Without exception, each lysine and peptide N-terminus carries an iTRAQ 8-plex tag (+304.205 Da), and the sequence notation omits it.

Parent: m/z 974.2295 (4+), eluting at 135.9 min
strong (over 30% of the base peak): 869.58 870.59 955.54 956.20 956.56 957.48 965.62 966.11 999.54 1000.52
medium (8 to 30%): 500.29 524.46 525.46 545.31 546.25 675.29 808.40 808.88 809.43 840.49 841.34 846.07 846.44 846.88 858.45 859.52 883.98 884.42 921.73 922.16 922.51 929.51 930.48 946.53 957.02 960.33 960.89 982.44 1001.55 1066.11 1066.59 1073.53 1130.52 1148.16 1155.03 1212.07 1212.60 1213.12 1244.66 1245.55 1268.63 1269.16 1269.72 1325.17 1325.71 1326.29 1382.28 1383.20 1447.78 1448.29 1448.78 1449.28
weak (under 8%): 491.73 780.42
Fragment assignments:
  675.29 y5
  999.54 y8 +PNL
  500.29 y8(2+)
  1130.52 y9 +M
  1244.66 y10 +N
  955.54 y15(2+)
  1066.11 b13(2+)
  1212.07 b15(2+) +YE
  1268.63 b16(2+) +I
  1325.17 b17(2+) +L
  1382.28 b18(2+) +N
  884.42 y7-H2O
  1447.78 b19(2+) or y21-H2O(2+)
  1000.52 y8 13C
  1245.55 y10 13C
Proposed sequence: ADNNFN(+0.98)KEQQNAFYEILNMPNLNEEQR picked at isotope +1
Chance of being right: 25%
Other candidates: ADNNFNKEQQ(+0.98)NAFYEILNMPNLNEEQR picked at isotope +1 [5%]

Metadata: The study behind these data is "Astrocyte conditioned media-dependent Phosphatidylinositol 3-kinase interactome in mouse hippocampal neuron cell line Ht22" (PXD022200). Organism(s): Mus musculus. Light formalin crosslinking, p85 PI3K immunoprecipitation, urea denaturation, TCEP/4-vinylpyridine, trypsin digest, iTRAQ 8plex, pooled; C18 pH 2 cleanup plus high-pH RP fractions; 260-min nano-LC C18, Orbitrap Fusion SPS-MS3 reporter quantification. Sample conditions: strain: Ht22; material: cells; extract: PI3K p85 immunoprecipitate; mixed channels: astrocyte conditioned media x3, cell-free media x3, blocking-peptide negative control. Digest: trypsin. Which instrument and fragmentation? Orbitrap Fusion and CID. Expect fragment mass errors of up to 0.5 m/z.